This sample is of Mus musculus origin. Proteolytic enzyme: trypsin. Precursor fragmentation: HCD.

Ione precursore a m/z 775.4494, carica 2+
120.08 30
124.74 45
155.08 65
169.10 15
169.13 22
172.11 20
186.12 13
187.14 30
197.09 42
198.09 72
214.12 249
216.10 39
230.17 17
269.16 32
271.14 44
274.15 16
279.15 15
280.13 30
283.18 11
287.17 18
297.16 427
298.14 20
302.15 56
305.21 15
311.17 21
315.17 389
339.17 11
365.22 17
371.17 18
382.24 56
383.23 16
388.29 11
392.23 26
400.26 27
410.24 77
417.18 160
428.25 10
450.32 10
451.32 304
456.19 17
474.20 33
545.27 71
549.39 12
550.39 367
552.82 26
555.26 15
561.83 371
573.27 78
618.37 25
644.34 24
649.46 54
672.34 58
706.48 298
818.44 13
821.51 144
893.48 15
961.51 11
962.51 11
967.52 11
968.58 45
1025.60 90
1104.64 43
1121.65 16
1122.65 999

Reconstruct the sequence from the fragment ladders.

The precursor's neutral mass is 1548.884 Da, given m/z 775.4494 and charge 2+.

y-ion series, C-terminus onward, starting at 19.018 (water plus a proton):
y1 451.32: +432.30 = K(+304.21)
y2 550.39: +99.07 = V
y3 649.46: +99.07 = V
y4 706.48: +57.02 = G
y5 821.51: +115.03 = D
y6 968.58: +147.07 = F
y7 1025.60: +57.02 = G
y8 1122.65: +97.05 = P
Delta mass, final y ion to intact peptide (MH+): 427.24 = an unread stretch

In the b series, reading runs from the N-terminus and begins at a proton (1.007):
b2 214.12: +213.11 = a gap (could be G + R, or N + V, in either order)
b3 315.17: +101.05 = T
b4 428.25: +113.08 = L/I

What the steps support is <gap 213.11>TLPGFDGVVK(tmtpro); they leave the rest open. I and L are not distinguished.

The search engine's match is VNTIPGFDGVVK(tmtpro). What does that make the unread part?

The gap of 213.11 is VN, calculated 213.111.
Whole peptide: calculated 1548.884 Da, measured 1548.884.

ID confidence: firm
Annotation: 120.08 [immonium F] | 155.08 [int. PG] | 186.12 [a2+] | 197.09 [b2-NH3+] | 198.09 [int. NT-H2O] | 214.12 [b2+] | 216.10 [int. NT] | 287.17 [a3+] | 297.16 [b3-H2O+] | 298.14 [b3-NH3+] | 302.15 [int. PGF] | 305.21 [tag ion] | 315.17 [b3+] | 400.26 [a4+] | 410.24 [b4-H2O+] | 417.18 [int. PGFD] | 428.25 [b4+] | 451.32 [y1+] | 474.20 [int. PGFDG] | 550.39 [y2+] | 552.82 [y8-H2O++] | 561.83 [y8++] | 573.27 [int. PGFDGV] | 618.37 [y9++] | 649.46 [y3+] | 706.48 [y4+] | 821.51 [y5+] | 968.58 [y6+] | 1025.60 [y7+] | 1104.64 [y8-H2O+] | 1122.65 [y8+]